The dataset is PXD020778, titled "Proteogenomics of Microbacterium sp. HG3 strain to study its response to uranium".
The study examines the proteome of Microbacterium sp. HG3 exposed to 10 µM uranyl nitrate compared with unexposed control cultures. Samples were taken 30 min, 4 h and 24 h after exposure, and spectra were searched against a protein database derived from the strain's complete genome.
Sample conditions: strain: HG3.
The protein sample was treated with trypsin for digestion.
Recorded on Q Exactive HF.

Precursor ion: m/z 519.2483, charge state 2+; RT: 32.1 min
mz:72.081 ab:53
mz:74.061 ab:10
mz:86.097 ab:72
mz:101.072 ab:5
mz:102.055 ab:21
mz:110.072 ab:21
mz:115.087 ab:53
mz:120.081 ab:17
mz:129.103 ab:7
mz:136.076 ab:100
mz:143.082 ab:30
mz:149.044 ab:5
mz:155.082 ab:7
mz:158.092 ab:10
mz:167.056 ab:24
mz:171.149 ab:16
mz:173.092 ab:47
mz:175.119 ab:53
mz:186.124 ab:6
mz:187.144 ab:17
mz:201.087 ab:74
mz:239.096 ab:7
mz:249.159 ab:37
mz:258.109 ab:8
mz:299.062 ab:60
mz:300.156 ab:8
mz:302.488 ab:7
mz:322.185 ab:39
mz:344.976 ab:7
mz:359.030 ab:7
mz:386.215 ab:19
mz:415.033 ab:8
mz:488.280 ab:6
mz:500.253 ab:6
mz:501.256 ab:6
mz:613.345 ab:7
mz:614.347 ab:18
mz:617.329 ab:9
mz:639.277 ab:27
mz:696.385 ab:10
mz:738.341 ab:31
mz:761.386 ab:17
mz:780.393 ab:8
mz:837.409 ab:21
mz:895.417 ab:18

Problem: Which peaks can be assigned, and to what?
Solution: 175.119 [y1+] | 322.185 [y2+] | 639.277 [y5+] | 738.341 [y6+] | 837.409 [y7+] | 201.087 [b2+] | 300.156 [b3+] | 158.092 [y1-NH3+] | 173.092 [a2+] | 72.081 [V immonium] | 102.055 [E immonium] | 120.081 [F immonium]

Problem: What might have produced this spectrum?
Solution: AEVVSDDFR
Conf.: 99%
Another precursor seems to contribute: AADYEEALR [z=2] - 143.082 [b2+] | 258.109 [b3+] | 488.280 [y4+] | 617.329 [y5+] | 780.393 [y6+] | 895.417 [y7+]